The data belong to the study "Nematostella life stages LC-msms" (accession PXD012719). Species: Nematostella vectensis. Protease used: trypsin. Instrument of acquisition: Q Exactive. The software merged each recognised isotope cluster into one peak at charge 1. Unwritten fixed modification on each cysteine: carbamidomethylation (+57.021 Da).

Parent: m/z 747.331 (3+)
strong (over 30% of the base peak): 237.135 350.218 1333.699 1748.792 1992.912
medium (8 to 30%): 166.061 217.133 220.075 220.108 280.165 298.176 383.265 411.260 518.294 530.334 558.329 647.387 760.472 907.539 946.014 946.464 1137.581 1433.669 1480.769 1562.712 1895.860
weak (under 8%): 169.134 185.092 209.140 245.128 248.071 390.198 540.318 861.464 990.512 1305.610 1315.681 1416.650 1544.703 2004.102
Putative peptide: CSPFWEQLMDCAQQAGRR
Chance of being right: 90%
Chemical formula: C93H142N30O29S3
Calculated monoisotopic mass: 2238.9721 Da
Explained intensity: 35%
Backbone bonds with an ion: 7 of 17
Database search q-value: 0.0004
From protein: NADH dehydrogenase [ubiquinone] iron-sulfur protein 5 (NEMVEDRAFT_v1g232602, A7S2C3)
Location: 11-28
Order not shown by the fragments: C1-S2, L8-D10, C11-R18
Peaks accounted for: y8 946.46, y11 1305.61, y12 1433.67, y13 1562.71, y14 1748.79, y15 1895.86, y16 1992.91, b2 248.07, y12-NH3 1416.65, y13-H2O 1544.70, a2 220.08